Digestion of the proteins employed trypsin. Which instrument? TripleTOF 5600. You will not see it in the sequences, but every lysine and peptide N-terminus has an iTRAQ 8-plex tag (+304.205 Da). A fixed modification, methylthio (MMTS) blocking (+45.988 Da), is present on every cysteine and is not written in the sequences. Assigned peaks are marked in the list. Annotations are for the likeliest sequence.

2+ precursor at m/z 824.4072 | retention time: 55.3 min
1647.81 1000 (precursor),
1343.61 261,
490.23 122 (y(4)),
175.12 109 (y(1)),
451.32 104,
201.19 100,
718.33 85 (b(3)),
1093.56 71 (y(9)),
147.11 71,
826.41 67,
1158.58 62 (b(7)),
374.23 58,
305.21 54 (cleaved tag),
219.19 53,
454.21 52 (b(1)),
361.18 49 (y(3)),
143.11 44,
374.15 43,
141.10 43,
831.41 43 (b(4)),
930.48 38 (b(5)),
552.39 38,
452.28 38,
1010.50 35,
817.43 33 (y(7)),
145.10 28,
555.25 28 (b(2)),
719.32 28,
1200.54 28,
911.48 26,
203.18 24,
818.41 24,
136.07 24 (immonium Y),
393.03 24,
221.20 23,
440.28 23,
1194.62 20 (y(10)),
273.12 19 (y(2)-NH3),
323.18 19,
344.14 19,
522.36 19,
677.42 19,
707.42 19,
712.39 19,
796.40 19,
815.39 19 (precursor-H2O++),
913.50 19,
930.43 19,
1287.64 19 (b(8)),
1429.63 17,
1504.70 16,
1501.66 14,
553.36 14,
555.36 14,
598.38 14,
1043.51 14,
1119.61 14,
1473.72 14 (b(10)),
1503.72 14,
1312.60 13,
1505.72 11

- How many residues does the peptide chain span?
  Number of residues: 11.

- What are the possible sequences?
  CTYLVLDEADR
Confidence: 99%

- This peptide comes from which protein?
  Probable ATP-dependent RNA helicase DDX17 (DDX17, Q92841), residues 319 to 329.

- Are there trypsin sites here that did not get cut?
  None were missed.

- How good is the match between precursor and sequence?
  Calc. m/z 824.4048, error +2.9 ppm.

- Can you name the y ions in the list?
  y1, y3, y4, y7, y9 and y10.